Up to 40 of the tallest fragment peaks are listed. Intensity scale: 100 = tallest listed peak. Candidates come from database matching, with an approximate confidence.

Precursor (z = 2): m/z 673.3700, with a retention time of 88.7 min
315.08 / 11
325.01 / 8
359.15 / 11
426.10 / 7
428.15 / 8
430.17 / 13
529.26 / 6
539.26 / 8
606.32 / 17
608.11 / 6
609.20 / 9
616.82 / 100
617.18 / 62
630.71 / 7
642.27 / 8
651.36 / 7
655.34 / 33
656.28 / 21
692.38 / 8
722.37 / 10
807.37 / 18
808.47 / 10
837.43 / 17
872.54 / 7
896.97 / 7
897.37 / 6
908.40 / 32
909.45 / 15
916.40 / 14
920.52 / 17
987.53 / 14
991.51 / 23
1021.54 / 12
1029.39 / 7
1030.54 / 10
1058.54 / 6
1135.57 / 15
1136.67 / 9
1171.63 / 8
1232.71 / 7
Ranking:
1. IPNLADIYELGK [high]
PTMs: none
Theoretical neutral mass: 1344.7289 Da
Measured neutral mass: 1344.725 Da
Order not fixed by the main ion series: Y8-E9, L10-K12
Assignments:
- 616.82: y(11)^2+
- 908.40: y(8)
- 606.32: b(6)-H2O
- 837.43: y(7)
- 1135.57: y(10)
- 909.45: y(8) iso1
- 1021.54: y(9)
- 722.37: y(6)
- 1136.67: y(10) iso1
- 609.20: y(5)
- 325.01: b(3)
- 1171.63: a(11)
- 428.15: y(4)-H2O
- 1029.39: b(9)
- 872.54: a(8)
- 1232.71: y(11)

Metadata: organism=Rhizobium cf. leguminosarum. Sample conditions: material: whole cell lysate; treatment: sulfoquinovose. The enzyme used for digestion was trypsin. Acquisition details: instrument LTQ Orbitrap Elite, fragmentation CID. MS2 resolution: low (0.5 m/z tolerance).